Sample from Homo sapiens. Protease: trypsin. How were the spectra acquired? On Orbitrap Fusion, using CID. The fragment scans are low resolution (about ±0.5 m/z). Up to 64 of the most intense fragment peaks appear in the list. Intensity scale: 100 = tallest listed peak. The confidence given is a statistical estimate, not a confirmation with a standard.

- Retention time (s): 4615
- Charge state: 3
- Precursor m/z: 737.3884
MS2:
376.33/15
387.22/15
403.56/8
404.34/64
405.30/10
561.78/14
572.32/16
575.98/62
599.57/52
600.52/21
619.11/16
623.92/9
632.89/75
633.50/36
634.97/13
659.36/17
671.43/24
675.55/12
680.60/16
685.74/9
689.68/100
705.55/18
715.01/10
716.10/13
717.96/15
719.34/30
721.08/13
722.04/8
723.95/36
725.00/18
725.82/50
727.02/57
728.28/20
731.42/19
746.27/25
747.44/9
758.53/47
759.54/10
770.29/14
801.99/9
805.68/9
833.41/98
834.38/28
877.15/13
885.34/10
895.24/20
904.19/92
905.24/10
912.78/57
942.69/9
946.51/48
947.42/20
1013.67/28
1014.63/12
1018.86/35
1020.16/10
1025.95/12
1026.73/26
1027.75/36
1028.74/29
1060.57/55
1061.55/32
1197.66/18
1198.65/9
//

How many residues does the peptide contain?
The peptide has 20 residues.

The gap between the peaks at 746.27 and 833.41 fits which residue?
gap=87.14; residue=serine (S); residue mass=87.03

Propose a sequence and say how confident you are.
1. (tmtpro)-VPVASPSAHNISSSGGAPDR, probability 99%

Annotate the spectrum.
387.22 y3; 572.32 y6; 659.36 y7; 746.27 y8; 833.41 y9; 946.51 y10; 1060.57 y11; 1197.66 y12; 599.57 y12(2+); 634.97 y13(2+); 727.02 y15(2+); 904.19 y19(2+); 404.34 b1; 671.43 b4; 758.53 b5; 942.69 b7; 1013.67 b8; 575.98 b9(2+); 632.89 b10(2+); 689.68 b11(2+); 877.15 b16(2+); 912.78 b17(2+); 1018.86 b19(2+); 623.92 b10-18(2+); 680.60 b11-18(2+); 723.95 b12-18(2+); 376.33 a1; 405.30 b1 M+1; 747.44 y8 M+1; 759.54 b5 M+1; 834.38 y9 M+1; 947.42 y10 M+1; 1014.63 b8 M+1; 1061.55 y11 M+1; 1198.65 y12 M+1

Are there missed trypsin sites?
No missed cleavages.

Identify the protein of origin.
Serine/threonine-protein kinase MARK2 (MARK2, Q7KZI7), residues 565 to 584.

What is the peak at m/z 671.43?
m/z 671.43 is assigned as b4, that is, the first 4 residues (VPVA), charge 1+.

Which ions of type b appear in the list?
b1, b4, b5, b7, b8, b9, b10, b11, b16, b17 and b19.